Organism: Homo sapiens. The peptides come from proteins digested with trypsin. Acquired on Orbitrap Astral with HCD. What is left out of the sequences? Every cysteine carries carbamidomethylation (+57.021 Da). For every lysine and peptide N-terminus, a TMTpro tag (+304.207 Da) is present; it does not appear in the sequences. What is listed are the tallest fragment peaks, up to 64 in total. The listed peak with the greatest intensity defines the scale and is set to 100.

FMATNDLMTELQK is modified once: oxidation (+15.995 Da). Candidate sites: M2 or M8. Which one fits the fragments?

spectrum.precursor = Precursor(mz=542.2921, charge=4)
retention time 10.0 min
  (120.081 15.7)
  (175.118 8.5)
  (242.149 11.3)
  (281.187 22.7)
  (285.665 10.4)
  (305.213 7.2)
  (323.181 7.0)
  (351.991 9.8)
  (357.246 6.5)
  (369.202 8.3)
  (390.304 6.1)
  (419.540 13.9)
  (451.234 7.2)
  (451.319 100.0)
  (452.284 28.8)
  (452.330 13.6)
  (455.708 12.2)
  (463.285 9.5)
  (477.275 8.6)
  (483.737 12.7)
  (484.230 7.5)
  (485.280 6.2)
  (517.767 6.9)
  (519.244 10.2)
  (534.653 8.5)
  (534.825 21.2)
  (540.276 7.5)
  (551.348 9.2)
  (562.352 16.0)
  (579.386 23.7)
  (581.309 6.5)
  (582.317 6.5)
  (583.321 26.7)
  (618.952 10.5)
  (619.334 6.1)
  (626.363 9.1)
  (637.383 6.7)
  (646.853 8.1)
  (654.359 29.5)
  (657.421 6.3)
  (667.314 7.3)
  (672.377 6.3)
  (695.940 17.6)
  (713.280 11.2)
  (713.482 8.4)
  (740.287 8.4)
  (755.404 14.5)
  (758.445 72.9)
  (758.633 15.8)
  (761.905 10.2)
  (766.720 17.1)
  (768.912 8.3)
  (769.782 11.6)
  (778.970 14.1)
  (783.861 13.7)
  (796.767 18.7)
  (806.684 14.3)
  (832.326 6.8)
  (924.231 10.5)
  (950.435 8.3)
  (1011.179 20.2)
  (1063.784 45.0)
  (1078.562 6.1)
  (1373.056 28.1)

FMATNDLM(ox)TELQK, with M8 as the site. Placement on M8 fits b2 at 583.321, b3 at 654.359 and b4 at 755.404; placement on M2 does not.

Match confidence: confident
Ions assigned: immonium F at 120.08, intact tag at 305.21, y1 at 451.32, b1 at 452.28, y2-17 at 562.35, y2 at 579.39, b2 at 583.32, a3 at 626.36, b3 at 654.36, b4 at 755.40